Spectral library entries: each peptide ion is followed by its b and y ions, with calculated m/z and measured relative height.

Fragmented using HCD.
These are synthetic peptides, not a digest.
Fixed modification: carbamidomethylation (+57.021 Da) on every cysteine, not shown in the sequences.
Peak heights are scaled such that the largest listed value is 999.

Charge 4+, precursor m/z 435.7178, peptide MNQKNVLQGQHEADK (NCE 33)
147.113 775 y1
246.091 241 b2
262.140 413 y2
300.143 327 y5^2
308.647 34 b5^2
333.177 500 y3
342.505 34 y9^3
358.181 34 b6^2
374.149 155 b3
392.683 379 y7^2
456.241 103 y12^3
456.712 224 y8^2
462.219 500 y4
502.244 207 b4
513.254 448 y9^2
536.941 86 y14^3
562.788 138 y10^2
599.278 827 y5
616.287 465 b5
619.810 190 y11^2
683.857 258 y12^2
715.356 362 b6
727.337 103 y6
747.887 17 y13^2
784.358 999 y7
912.417 224 y8
1025.501 172 y9
1124.569 34 y10

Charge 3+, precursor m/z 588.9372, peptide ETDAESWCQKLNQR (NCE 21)
231.098 40 b2
329.703 20 y5^2
393.733 20 y6^2
417.220 20 y3
473.748 120 y7^2
530.305 20 y4
566.788 220 y8^2
610.304 999 y9^2
674.825 629 y10^2
710.344 190 y11^2
767.857 340 y12^2
818.381 30 y13^2

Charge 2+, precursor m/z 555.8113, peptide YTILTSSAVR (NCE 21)
175.119 60 y1
265.118 549 b2
274.187 30 y2
378.202 250 b3
423.756 190 y8^2
432.257 240 y4
474.280 40 y9^2
491.286 220 b4
519.289 539 y5
620.336 999 y6
679.366 30 b6
733.420 829 y7
846.504 759 y8
947.552 110 y9

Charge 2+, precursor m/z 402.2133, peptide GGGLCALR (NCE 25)
115.050 40 b2
172.072 60 b3
175.119 90 y1
260.139 100 y4^2
285.156 50 b4
288.203 70 y2
316.681 90 y5^2
345.192 50 y6^2
359.240 290 y3
373.703 40 y7^2
519.271 999 y4
632.355 70 y5
689.376 140 y6